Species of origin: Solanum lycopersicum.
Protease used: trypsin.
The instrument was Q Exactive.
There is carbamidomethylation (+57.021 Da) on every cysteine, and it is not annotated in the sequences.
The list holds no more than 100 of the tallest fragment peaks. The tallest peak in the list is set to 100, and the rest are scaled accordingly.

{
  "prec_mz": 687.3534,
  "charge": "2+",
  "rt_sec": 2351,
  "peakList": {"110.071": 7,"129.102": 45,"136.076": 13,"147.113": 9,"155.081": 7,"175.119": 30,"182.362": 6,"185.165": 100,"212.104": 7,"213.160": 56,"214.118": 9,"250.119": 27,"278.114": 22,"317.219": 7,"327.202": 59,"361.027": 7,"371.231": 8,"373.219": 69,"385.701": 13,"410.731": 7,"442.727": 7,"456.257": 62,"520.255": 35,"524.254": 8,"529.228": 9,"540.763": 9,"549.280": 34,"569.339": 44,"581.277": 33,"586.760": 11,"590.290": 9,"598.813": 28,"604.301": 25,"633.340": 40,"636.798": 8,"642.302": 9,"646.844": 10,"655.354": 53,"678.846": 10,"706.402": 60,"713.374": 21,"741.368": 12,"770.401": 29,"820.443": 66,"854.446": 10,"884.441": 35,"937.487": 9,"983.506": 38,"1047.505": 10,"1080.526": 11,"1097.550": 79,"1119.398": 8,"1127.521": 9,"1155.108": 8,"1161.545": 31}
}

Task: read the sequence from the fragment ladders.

The precursor has m/z 687.3534 and charge 2+, which gives a neutral mass of 1372.692 Da.

y ions read from the C-terminal end; the starting point is water plus a proton (19.018):
y1 175.119: +156.101 = R
y3 373.219: +198.100 = a mass that would fit P + T
y4 520.255: +147.036 = M(+15.99)
y5 633.340: +113.085 = L/I
y6 770.401: +137.061 = H
y7 884.441: +114.040 = N
y8 1047.505: +163.064 = Y
y9 1161.545: +114.040 = N
Going from the last y ion to the whole peptide (MH+): 212.15 = a mass that would fit L/I + V

b series from the N-terminal end, starting value H+ (1.007):
b2 213.160: +212.153 = a mass that would fit L/I + V
b3 327.202: +114.042 = N
b(n) 741.368: +414.166 = an unresolved gap
b(n) 854.446: +113.078 = L/I

These steps get as far as [212.153 Da]NYNHLM[Oxidation][198.100 Da]R, leaving the gaps open. L is written for L/I.

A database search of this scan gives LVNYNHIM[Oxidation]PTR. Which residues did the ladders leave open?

The gap of 212.153 is LV, calculated 212.152.
The gap of 198.100 is PT, calculated 198.100.
The peptide's calculated mass is 1372.692 Da.

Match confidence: 0.99
Interpreted peaks:
mz,ion
175.119,y1
373.219,y3
520.255,y4
633.340,y5
770.401,y6
385.701,y6++
884.441,y7
442.727,y7++
1047.505,y8
524.254,y8++
1161.545,y9
581.277,y9++
213.160,b2
327.202,b3
741.368,b6
854.446,b7
456.257,y4-CH4SO
569.339,y5-CH4SO
706.402,y6-CH4SO
820.443,y7-CH4SO
983.506,y8-CH4SO
1097.550,y9-CH4SO
549.280,y9-CH4SO++
937.487,b8-CH4SO
1080.526,b9-H2O
540.763,b9-H2O++
185.165,a2
713.374,a6
655.354,p-CH4SO++
678.846,p-NH3++
214.118,int. VN
250.119,int. NY-CO
278.114,int. NY
110.071,imm(H)
136.076,imm(Y)